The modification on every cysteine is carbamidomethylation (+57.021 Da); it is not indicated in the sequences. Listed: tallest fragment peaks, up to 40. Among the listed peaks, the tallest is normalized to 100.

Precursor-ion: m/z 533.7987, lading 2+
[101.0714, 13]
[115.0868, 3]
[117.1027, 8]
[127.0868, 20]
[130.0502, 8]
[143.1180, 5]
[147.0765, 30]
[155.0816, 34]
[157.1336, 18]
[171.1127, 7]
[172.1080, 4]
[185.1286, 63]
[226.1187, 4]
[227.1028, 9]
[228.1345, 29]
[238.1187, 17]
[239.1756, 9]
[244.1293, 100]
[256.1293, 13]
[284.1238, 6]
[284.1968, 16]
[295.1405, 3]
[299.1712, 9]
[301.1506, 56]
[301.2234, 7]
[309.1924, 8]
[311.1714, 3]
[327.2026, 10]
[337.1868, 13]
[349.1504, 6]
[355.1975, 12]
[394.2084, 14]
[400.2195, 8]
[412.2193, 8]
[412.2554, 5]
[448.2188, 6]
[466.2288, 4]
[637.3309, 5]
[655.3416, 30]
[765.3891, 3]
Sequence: IAVQPGTVGPQ [99%]
Modifications: none
Molecular formula: C47H79N13O15
Monoisotopic mass: 1065.5819 Da
Mass error: +0.9 ppm
Intensity explained: 84%
Measured neutral mass: 1065.583 Da
Cleavage: one end was not made by the enzyme
Order not fixed by the main ion series: I1-A2, P5-T7
Peak labels: 147.0765 -> y(1) | 244.1293 -> y(2) | 301.1506 -> y(3) | 400.2195 -> y(4) | 655.3416 -> y(7) | 185.1286 -> b(2) | 284.1968 -> b(3) | 412.2554 -> b(4) | 130.0502 -> y(1)-NH3 | 226.1187 -> y(2)-H2O | 227.1028 -> y(2)-NH3 | 284.1238 -> y(3)-NH3 | 637.3309 -> y(7)-H2O | 765.3891 -> y(8)-H2O | 157.1336 -> a(2) | 127.0868 -> internal PG-CO | 143.1180 -> internal AV-CO | 155.0816 -> internal PG | 171.1127 -> internal AV | 228.1345 -> internal VQ | 238.1187 -> internal PGT-H2O | 256.1293 -> internal PGT | 299.1712 -> internal AVQ | 355.1975 -> internal PGTV | 412.2193 -> internal PGTVG | 101.0714 -> imm Q

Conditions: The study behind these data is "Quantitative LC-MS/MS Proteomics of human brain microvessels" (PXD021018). organism=Homo sapiens. Recorded for this sample: material: brain microvessels; extract: tryptic peptides (FASP). Digestion was done with trypsin. Instrument: Q Exactive HF; fragmentation: HCD.